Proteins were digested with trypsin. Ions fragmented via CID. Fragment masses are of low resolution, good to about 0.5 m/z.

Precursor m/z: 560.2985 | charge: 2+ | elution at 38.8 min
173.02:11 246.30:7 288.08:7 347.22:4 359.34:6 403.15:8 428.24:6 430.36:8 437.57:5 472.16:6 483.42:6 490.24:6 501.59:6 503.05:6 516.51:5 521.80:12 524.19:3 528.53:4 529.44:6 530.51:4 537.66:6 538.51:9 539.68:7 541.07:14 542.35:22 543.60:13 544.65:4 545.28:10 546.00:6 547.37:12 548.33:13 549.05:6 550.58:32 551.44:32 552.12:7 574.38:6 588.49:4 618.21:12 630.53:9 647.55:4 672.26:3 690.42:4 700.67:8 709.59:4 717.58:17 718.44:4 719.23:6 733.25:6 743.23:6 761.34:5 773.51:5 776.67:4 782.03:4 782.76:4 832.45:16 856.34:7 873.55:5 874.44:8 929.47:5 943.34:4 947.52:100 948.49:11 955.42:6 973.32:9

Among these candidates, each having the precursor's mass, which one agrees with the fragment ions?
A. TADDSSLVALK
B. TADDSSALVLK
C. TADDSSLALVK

C fits best. Matched b and y fragment ions: 13 for A, 13 for B and 16 for C.

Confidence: 99%
What each peak is: b_2 173.02, y_2 246.30, b_3 288.08, b_4 403.15, y_4 430.36, b_5-18 472.16, b_5 490.24, parent-18^2 551.44, y_6 630.53, b_7-18 672.26, b_7 690.42, y_7 717.58, y_7 M+1 718.44, b_8 761.34, y_8 832.45, b_9-18 856.34, b_9 874.44, y_9-18 929.47, y_9 947.52, y_9 M+1 948.49, b_10-18 955.42, b_10 973.32